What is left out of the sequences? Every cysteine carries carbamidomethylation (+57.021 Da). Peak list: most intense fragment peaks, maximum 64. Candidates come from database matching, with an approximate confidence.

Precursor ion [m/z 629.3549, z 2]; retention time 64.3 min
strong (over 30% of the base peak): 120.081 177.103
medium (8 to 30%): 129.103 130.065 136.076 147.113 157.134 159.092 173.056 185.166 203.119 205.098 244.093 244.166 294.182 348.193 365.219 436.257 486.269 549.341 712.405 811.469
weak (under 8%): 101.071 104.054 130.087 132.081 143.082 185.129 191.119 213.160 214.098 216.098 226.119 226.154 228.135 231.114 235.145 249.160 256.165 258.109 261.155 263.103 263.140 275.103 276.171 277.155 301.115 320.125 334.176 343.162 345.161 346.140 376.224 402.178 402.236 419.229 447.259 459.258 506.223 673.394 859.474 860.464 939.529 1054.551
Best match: LVWWTIGGTPK (90%)
Mods: none | Theoretical neutral mass: 1256.6917 Da | Mass error: +2.8 ppm | Cleavages seen: 7 of 10 | Precursor neutral mass: 1256.695 Da | Stretches of unproven order: L1-V2, T5-I6, G8-T9
Ions assigned: [(147.113, "y1"), (244.166, "y2"), (402.236, "y4"), (459.258, "y5"), (673.394, "y7"), (859.474, "y8"), (213.160, "b2"), (129.103, "y1-H2O"), (130.087, "y1-NH3"), (226.154, "y2-H2O"), (185.166, "a2"), (159.092, "Imm-W")]
Another precursor seems to contribute: GFDGAVYLAAFK (2+, m/z 629.83): b2 205.098, y2 294.182, b3 320.125, y3 365.219, y4 436.257, y5 549.341, y6 712.405, y7 811.469, y9 939.529

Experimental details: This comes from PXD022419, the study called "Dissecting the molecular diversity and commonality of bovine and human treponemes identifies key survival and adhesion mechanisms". Conditions of this sample: material: cell pellet. Proteolysis was carried out with trypsin. Data acquired on Q Exactive.